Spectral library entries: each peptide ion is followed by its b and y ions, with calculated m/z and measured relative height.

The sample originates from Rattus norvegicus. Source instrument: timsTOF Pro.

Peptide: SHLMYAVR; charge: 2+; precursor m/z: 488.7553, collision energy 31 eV
225.098 51 b2
338.182 30 b3
345.224 55 y3
469.223 38 b4
508.288 58 y4
639.328 100 y5
703.323 30 b6
752.412 95 y6

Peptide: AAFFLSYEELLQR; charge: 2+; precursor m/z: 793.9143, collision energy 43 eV
290.150 37 b3
416.262 32 y3
437.218 68 b4
529.346 38 y4
550.302 43 b5
637.334 24 b6
658.388 19 y5
787.431 100 y6
950.494 83 y7
1037.526 72 y8
1150.610 35 y9
1297.679 31 y10

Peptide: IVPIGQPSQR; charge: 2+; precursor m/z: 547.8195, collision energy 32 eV
213.160 13 b2
310.213 14 b3
390.210 11 y3
423.297 10 b4
487.262 76 y4
608.377 19 b6
615.321 15 y5
672.342 100 y6
785.426 53 y7
882.479 79 y8
981.548 4 y9

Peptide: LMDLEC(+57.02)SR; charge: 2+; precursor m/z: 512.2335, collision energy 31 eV
360.159 4 b3
422.182 29 y3
473.243 22 b4
551.224 29 y4
664.308 68 y5
762.316 44 b6
779.335 100 y6
910.376 32 y7